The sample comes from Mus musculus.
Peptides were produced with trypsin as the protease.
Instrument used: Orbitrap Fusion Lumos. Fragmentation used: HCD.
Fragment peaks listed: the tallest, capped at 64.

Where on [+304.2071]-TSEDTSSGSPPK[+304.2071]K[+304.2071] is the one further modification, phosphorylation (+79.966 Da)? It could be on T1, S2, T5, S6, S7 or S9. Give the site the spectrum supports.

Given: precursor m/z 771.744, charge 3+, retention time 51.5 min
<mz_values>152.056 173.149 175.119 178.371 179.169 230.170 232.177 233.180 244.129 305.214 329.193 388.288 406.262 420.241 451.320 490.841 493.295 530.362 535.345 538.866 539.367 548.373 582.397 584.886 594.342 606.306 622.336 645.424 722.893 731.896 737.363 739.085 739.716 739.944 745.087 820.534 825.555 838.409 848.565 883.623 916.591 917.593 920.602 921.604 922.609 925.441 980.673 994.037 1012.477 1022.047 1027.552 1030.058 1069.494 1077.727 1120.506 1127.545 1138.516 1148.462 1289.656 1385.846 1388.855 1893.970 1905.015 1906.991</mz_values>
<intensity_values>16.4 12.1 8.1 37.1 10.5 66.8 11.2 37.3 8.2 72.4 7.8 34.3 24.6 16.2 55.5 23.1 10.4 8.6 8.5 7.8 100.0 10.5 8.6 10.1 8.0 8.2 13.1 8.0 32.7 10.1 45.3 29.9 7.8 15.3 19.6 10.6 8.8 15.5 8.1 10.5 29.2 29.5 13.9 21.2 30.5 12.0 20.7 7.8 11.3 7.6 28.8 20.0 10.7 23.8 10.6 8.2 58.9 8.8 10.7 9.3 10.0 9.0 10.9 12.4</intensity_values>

The evidence from b7 at 1012.477 and b8 at 1069.494 fits S9 and not S7. The modification must be on S9, not on S6, to fit b6 at 925.441, b7 at 1012.477 and b8 at 1069.494. Ion evidence (b5 at 838.409, b6 at 925.441 and b7 at 1012.477) fits S9, not T5. The site is S9: [+304.2071]-TSEDTSSGS[+79.9663]PPK[+304.2071]K[+304.2071].

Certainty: almost certain, 99%
Ion assignments: {"539.367": "y4++", "305.214": "cleaved tag", "1138.516": "b9-H3PO4", "451.320": "y1", "737.363": "b4", "739.085": "parent-H3PO4+++", "406.262": "b1", "1077.727": "y4", "490.841": "y3++", "980.673": "y3", "838.409": "b5", "739.944": "y9-H3PO4++", "622.336": "b3", "925.441": "b6", "1012.477": "b7", "1069.494": "b8", "883.623": "y2", "493.295": "b2", "594.342": "a3"}